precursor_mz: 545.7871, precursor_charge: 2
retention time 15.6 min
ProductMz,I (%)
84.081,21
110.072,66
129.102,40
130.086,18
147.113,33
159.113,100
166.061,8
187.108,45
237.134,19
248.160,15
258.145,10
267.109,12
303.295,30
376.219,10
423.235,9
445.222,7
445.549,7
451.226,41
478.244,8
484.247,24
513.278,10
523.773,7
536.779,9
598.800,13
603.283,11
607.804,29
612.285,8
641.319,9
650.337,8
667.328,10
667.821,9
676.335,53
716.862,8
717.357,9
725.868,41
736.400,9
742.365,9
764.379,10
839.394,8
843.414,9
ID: ARNPAMTTTK
Confidence: 90%
Molecular formula: C44H79N15O15S | Calculated mass: 1089.5601 Da | Precursor mass error: -0.4 ppm | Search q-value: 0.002 | Source protein: Origin recognition complex subunit 1 (Orc1, Q9Z1N2) | Taxon: Mus musculus | Order not fixed by the main ion series: A1-M6
Explained peaks:
  84.081 immonium K-NH3
  129.102 y1-H2O
  130.086 y1-NH3
  147.113 y1
  248.160 y2
  536.779 p-H2O 2+
  641.319 b6
  742.365 b7
  843.414 b8

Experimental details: Derived from Mus musculus. Proteins were proteolysed with trypsin. Fragmentation | HCD.